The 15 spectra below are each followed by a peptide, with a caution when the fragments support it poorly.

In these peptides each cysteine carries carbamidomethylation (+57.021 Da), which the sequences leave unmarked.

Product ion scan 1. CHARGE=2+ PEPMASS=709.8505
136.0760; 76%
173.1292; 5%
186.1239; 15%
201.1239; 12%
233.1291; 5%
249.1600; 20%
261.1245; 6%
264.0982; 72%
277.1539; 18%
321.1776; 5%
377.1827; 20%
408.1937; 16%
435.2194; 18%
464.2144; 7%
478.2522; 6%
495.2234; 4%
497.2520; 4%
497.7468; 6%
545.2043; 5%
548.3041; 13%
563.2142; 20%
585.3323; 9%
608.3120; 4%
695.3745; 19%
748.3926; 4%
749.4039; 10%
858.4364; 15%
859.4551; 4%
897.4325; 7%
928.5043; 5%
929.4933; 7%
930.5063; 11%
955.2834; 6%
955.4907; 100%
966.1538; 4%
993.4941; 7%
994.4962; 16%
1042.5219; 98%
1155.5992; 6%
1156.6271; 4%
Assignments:
321.1776: y3
435.2194: y4
548.3041: y5
695.3745: y6
858.4364: y7
955.4907: y8
478.2522: y8(2+)
1042.5219: y9
1155.5992: y10
264.0982: b2
377.1827: b3
464.2144: b4
173.1292: internal IS-CO
201.1239: internal IS
233.1291: internal PY-CO
249.1600: internal YI-CO
261.1245: internal PY
277.1539: internal YI
408.1937: internal PYF
495.2234: internal SPYF
136.0760: Imm-Y
Peptide matches:
1. (+43.01)-GYISPYFINSSK (confidence 85%)
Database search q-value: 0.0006
Observed mass: 1417.686 Da

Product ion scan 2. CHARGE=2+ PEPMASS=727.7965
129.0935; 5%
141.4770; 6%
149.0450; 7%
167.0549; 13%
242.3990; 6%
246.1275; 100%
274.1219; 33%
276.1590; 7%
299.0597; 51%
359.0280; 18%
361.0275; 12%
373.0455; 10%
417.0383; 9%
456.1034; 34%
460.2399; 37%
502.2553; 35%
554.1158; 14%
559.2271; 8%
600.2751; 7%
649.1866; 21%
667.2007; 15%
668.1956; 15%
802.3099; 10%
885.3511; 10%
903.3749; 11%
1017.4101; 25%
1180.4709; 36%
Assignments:
559.2271: y4
802.3099: y7
903.3749: y8
1017.4101: y9
1180.4709: y10
274.1219: b2
885.3511: y8-H2O
246.1275: a2
Peptide matches:
1. CIYNTAGDHCDK isolated at M+1 (confidence 90%)
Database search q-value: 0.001
From protein: Laminin subunit gamma-1 (LOC113499965, A0A7E5W6Z5)
Observed mass: 1453.578 Da (M+1 peak)

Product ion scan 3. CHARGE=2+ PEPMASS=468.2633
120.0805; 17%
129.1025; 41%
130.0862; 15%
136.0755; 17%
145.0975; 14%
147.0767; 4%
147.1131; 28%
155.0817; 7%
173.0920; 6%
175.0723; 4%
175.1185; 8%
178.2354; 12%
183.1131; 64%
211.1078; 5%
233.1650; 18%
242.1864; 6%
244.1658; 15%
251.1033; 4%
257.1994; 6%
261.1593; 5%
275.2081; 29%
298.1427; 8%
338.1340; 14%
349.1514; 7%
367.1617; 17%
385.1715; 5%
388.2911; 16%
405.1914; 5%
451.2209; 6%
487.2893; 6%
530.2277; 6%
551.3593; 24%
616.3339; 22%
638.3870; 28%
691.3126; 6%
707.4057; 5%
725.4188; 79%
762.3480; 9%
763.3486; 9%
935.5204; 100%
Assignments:
147.1131: y1
275.2081: y2
388.2911: y3
551.3593: y4
638.3870: y5
725.4188: y6
211.1078: b2
298.1427: b3
385.1715: b4
129.1025: y1-H2O
130.0862: y1-NH3
257.1994: y2-H2O
707.4057: y6-H2O
367.1617: b4-H2O
530.2277: b5-H2O
183.1131: a2
935.5204: precursor
147.0767: internal SS-CO
175.0723: internal SS
242.1864: internal IK
251.1033: internal SY
338.1340: internal SSY
451.2209: internal SSYI
136.0755: Imm-Y
Peptide matches:
1. (-18.01)-EVSSYIKK (confidence 75%)
Observed mass: 934.512 Da

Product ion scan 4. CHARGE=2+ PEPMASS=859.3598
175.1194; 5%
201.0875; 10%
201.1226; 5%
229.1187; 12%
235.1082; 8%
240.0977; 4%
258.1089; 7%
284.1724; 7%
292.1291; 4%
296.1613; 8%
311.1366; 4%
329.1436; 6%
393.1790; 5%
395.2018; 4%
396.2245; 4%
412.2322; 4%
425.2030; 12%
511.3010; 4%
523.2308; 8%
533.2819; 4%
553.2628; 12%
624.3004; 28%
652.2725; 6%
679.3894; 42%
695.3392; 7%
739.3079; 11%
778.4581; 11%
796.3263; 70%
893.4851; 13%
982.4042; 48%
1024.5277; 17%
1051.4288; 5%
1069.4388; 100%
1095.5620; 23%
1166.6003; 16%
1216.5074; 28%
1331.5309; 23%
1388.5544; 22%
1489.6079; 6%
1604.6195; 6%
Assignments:
175.1194: y1
523.2308: y4
652.2725: y5
739.3079: y6
796.3263: y7
982.4042: y8
1069.4388: y9
1216.5074: y10
1331.5309: y11
1388.5544: y12
1489.6079: y13
1604.6195: y14
229.1187: b2
1051.4288: y9-H2O
201.1226: a2
235.1082: internal FS
Peptide matches:
1. LDTGN(+0.98)FSWGSECSTR (confidence 99%)
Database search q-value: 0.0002
Observed mass: 1716.705 Da

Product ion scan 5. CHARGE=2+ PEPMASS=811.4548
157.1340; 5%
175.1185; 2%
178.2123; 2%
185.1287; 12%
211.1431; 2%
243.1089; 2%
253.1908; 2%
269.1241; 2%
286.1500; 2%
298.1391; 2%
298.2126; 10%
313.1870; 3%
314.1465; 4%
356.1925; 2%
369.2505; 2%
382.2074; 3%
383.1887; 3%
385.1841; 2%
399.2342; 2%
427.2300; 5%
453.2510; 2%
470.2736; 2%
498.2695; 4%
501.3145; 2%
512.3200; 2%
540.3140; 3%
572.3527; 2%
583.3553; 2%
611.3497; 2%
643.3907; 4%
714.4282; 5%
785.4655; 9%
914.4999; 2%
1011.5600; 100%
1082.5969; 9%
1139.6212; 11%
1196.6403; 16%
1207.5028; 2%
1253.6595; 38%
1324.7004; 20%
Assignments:
175.1185: y1
501.3145: y5
572.3527: y6
643.3907: y7
714.4282: y8
785.4655: y9
914.4999: y10
1011.5600: y11
1082.5969: y12
1139.6212: y13
1196.6403: y14
1253.6595: y15
1324.7004: y16
185.1287: b2
298.2126: b3
369.2505: b4
540.3140: b7
611.3497: b8
157.1340: a2
512.3200: a7
583.3553: a8
243.1089: internal AGGG
298.1391: internal APE
Peptide matches:
1. ALLAGGGAPEAAAAAALAR (confidence 99%)
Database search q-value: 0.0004
From protein: T-complex protein 1 subunit delta (LOC113497142, A0A7E5VVN0)
Observed mass: 1620.895 Da
Peptide ends: one end was not made by the enzyme

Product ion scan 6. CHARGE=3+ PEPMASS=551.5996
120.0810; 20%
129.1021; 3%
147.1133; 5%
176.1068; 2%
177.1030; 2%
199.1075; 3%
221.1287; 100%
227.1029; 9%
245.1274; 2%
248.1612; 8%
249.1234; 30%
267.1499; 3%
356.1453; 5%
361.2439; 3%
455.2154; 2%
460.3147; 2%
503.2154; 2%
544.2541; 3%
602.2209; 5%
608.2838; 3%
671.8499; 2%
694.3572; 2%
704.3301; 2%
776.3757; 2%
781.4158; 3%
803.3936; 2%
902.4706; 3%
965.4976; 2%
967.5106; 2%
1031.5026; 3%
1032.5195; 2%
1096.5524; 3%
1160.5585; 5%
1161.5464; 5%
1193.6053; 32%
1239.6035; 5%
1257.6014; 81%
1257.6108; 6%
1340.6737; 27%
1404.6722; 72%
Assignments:
147.1133: y1
248.1612: y2
361.2439: y3
460.3147: y4
781.4158: y7
1031.5026: y9
1160.5585: y10
1257.6014: y11
1404.6722: y12
776.3757: y13(2+)
249.1234: b2
129.1021: y1-H2O
967.5106: y9-CH4SO
1096.5524: y10-CH4SO
1193.6053: y11-CH4SO
1239.6035: y11-H2O
1340.6737: y12-CH4SO
221.1287: a2
199.1075: internal PE-CO
227.1029: internal PE
245.1274: internal FP
120.0810: Imm-F
Peptide matches:
1. TFFPEEVSSM(+15.99)VLTK and a sodium ion in place of a proton (+21.982 Da), position not fixed by the fragments (confidence 90%)
Observed mass: 1651.777 Da

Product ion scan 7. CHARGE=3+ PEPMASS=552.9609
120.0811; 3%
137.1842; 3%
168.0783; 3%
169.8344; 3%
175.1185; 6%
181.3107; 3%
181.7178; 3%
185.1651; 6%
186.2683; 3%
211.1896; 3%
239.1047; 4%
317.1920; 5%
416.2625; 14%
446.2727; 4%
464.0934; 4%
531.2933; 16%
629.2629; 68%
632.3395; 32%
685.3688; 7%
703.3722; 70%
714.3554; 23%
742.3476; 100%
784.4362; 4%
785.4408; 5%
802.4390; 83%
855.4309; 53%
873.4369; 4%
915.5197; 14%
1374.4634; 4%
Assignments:
175.1185: y1
317.1920: y3
416.2625: y4
531.2933: y5
632.3395: y6
703.3722: y7
802.4390: y8
915.5197: y9
629.2629: b5
742.3476: b6
855.4309: b7
685.3688: y7-H2O
784.4362: y8-H2O
714.3554: a6
Peptide matches:
1. RNENN(+0.98)ILVATDVAAR (confidence 35%)
2. RN(+0.98)ENNILVATDVAAR (confidence 30%)
3. RNEN(+0.98)NILVATDVAAR (confidence 30%)
The site of the modification is ambiguous.
Observed mass: 1655.861 Da

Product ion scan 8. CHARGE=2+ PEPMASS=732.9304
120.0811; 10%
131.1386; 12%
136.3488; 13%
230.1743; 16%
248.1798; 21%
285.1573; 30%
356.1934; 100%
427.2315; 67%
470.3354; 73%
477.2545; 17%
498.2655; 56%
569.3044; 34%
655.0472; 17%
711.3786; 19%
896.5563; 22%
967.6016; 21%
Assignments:
470.3354: y4
896.5563: y10
967.6016: y11
285.1573: b2
356.1934: b3
427.2315: b4
498.2655: b5
569.3044: b6
711.3786: b8
Peptide matches:
1. (+43.01)-LQAAAAAAAAAAPLLK (confidence 40%)
Observed mass: 1463.846 Da

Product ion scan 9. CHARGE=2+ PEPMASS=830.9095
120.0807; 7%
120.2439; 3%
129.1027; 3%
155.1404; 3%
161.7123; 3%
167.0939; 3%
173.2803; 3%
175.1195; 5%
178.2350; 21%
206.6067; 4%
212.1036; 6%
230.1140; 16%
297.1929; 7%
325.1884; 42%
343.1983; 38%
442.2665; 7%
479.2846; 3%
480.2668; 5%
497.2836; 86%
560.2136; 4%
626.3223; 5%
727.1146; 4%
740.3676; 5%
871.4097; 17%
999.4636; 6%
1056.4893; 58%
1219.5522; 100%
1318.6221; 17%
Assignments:
175.1195: y1
497.2836: y5
626.3223: y6
740.3676: y7
871.4097: y8
999.4636: y9
1056.4893: y10
1219.5522: y11
1318.6221: y12
230.1140: b2
343.1983: b3
442.2665: b4
212.1036: b2-H2O
325.1884: b3-H2O
Peptide matches:
1. (+43.01)-VSLVYGQMNEPPGAR (confidence 85%)
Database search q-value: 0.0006
Observed mass: 1659.804 Da

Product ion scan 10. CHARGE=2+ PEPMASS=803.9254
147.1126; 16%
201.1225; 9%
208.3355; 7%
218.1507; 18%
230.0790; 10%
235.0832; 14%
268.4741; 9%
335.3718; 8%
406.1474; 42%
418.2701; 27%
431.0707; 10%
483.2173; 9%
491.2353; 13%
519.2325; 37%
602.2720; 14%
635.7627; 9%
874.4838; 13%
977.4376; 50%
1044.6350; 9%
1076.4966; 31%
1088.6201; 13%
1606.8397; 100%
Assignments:
147.1126: y1
218.1507: y2
418.2701: y4
874.4838: y8
1088.6201: y10
235.0832: b2
406.1474: b4
519.2325: b5
977.4376: b9
1076.4966: b10
201.1225: y2-NH3
602.2720: b6-H2O
491.2353: a5
1606.8397: precursor
Peptide matches:
1. HN(-17.03)GNITLEDVISIAK (confidence 65%)
2. HNGN(-17.03)ITLEDVISIAK (confidence 5%)
The site of the modification is ambiguous.
Observed mass: 1605.836 Da

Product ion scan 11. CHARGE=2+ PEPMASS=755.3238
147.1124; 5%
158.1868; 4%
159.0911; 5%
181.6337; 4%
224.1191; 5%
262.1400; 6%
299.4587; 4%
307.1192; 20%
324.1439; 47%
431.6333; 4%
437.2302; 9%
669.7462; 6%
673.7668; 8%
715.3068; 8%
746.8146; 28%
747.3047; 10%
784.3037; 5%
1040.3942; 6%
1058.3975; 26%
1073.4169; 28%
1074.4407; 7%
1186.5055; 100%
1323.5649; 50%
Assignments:
147.1124: y1
715.3068: y6
1073.4169: y9
1186.5055: y10
1323.5649: y11
324.1439: b2
437.2302: b3
746.8146: precursor-NH3(2+)
159.0911: Imm-W
Peptide matches:
1. WHLNEDQMATDK and a sodium ion in place of a proton (+21.982 Da), position not fixed by the fragments (confidence 40%)
Observed mass: 1508.633 Da

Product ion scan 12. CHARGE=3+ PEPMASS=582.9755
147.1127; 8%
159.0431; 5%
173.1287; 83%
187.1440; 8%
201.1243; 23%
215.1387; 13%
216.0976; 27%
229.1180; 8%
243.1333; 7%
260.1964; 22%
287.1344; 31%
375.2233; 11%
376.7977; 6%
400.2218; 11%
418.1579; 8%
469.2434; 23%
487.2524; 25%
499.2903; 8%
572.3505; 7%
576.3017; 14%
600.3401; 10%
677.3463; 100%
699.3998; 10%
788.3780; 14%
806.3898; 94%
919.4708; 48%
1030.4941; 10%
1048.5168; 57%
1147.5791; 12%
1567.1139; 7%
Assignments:
147.1127: y1
260.1964: y2
375.2233: y3
576.3017: y5
677.3463: y6
806.3898: y7
919.4708: y8
1048.5168: y9
1147.5791: y10
201.1243: b2
487.2524: b5
600.3401: b6
699.3998: b7
788.3780: y7-H2O
1030.4941: y9-H2O
469.2434: b5-H2O
173.1287: a2
215.1387: internal EL-CO
216.0976: internal SQ
229.1180: internal VE
243.1333: internal EL
287.1344: internal SQA
400.2218: internal ISQA
418.1579: internal TNSD
Peptide matches:
1. SISQALVELETNSDLK (confidence 99%)
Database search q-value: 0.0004
From protein: Small ribosomal subunit protein eS7 (RpS7, Q962S0)
Observed mass: 1745.905 Da
Peptide ends: one end was not made by the enzyme

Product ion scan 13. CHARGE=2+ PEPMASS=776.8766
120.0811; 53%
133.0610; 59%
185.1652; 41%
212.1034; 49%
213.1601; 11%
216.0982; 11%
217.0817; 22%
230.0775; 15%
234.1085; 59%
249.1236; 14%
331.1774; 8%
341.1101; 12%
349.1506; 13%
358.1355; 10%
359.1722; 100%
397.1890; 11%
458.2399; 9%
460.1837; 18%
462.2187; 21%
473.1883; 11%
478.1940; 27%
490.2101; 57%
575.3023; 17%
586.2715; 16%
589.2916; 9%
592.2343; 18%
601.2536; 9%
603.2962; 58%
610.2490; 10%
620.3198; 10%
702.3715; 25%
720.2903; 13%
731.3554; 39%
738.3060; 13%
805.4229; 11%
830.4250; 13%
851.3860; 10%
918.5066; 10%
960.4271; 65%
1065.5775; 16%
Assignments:
133.0610: y1
234.1085: y2
610.2490: y6
738.3060: y7
851.3860: y8
213.1601: b2
702.3715: b6
216.0982: y2-H2O
217.0817: y2-NH3
478.1940: y4-H2O
592.2343: y6-H2O
720.2903: y7-H2O
185.1652: a2
230.0775: internal GGD
358.1355: internal QGGD
359.1722: internal PNF
490.2101: internal PNFM
603.2962: internal PNFML
731.3554: internal PNFMLQ
120.0811: Imm-F
Peptide matches:
1. VIPNFMLQGGDFTN (confidence 90%)
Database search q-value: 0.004
Observed mass: 1551.739 Da
Peptide ends: one end was not made by the enzyme

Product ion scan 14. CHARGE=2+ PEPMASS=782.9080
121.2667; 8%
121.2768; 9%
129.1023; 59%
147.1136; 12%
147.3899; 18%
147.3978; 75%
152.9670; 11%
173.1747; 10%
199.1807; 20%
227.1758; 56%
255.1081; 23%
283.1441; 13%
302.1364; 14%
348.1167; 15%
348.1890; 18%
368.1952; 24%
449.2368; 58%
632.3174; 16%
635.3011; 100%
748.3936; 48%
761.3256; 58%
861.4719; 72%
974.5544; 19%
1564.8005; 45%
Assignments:
147.1136: y1
348.1890: y4
449.2368: y5
635.3011: y7
748.3936: y8
861.4719: y9
974.5544: y10
129.1023: y1-H2O
199.1807: internal IL-CO
227.1758: internal IL
Peptide matches:
1. KNDTMILIGETGSGK isolated at M+1 (confidence 99%)
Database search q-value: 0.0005
From protein: RNA helicase (LOC113501367, A0A7E5WDN9)
Observed mass: 1563.801 Da (M+1 peak)

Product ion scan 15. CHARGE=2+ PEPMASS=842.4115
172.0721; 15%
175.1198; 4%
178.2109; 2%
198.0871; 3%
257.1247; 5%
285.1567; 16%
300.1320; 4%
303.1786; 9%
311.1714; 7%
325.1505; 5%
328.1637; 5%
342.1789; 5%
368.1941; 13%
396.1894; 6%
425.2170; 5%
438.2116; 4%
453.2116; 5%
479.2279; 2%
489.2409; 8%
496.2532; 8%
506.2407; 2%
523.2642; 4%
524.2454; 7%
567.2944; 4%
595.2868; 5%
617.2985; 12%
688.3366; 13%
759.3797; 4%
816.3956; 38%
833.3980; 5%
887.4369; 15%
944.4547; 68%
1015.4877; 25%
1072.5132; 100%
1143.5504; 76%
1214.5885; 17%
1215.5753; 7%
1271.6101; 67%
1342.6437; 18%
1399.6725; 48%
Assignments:
175.1198: y1
303.1786: y3
489.2409: y5
617.2985: y7
688.3366: y8
759.3797: y9
816.3956: y10
887.4369: y11
944.4547: y12
1015.4877: y13
1072.5132: y14
1143.5504: y15
1214.5885: y16
1271.6101: y17
1342.6437: y18
1399.6725: y19
172.0721: b2
285.1567: b3
342.1789: b4
325.1505: b4-NH3
396.1894: b5-NH3
453.2116: b6-NH3
523.2642: b7-H2O
524.2454: b7-NH3
595.2868: b8-NH3
833.3980: precursor-H2O(2+)
257.1247: internal GAGA
Peptide matches:
1. NGLGAGAAGAGAGAAGAGEGAR (confidence 99%)
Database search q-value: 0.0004
From protein: Fragile X mental retardation syndrome-related protein 1 (LOC113496729, A0A7E5VU29)
Observed mass: 1682.808 Da

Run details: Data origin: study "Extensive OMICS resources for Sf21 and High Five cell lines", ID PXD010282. Organisms in this study: Spodoptera frugiperda and Trichoplusia ni. The proteins had been digested by trypsin. Fragments with a clear isotope pattern were recalculated as singly charged ions.